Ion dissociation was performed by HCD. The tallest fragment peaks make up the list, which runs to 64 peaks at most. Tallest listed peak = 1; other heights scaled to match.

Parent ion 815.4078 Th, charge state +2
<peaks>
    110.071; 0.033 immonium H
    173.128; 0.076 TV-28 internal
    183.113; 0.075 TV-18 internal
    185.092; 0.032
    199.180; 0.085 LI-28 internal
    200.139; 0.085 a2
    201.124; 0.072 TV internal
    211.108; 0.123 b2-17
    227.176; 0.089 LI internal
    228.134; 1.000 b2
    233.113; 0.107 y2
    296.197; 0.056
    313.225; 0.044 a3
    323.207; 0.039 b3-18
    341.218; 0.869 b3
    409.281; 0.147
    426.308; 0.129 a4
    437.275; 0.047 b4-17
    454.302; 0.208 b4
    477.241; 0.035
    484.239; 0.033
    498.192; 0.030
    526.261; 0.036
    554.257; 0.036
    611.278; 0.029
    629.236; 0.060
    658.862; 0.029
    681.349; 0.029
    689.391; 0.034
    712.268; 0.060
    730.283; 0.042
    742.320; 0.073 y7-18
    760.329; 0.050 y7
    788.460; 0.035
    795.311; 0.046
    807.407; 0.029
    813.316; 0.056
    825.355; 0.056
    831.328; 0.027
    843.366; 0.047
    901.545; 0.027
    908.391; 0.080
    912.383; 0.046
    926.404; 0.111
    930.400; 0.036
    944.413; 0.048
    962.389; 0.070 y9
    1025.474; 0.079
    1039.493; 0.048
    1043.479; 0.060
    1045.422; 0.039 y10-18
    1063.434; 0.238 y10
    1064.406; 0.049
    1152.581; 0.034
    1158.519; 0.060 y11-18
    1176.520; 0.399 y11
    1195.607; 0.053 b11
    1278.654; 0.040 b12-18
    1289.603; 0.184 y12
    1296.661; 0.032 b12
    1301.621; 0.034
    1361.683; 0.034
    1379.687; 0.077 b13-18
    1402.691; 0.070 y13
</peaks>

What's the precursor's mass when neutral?
Computed: 1628.801 Da. Method: (m/z − 1.00728) × 2.

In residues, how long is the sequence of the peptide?
Peptide length = 15 residues.

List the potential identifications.
1) LNLIITSDHGMTTVD (very high)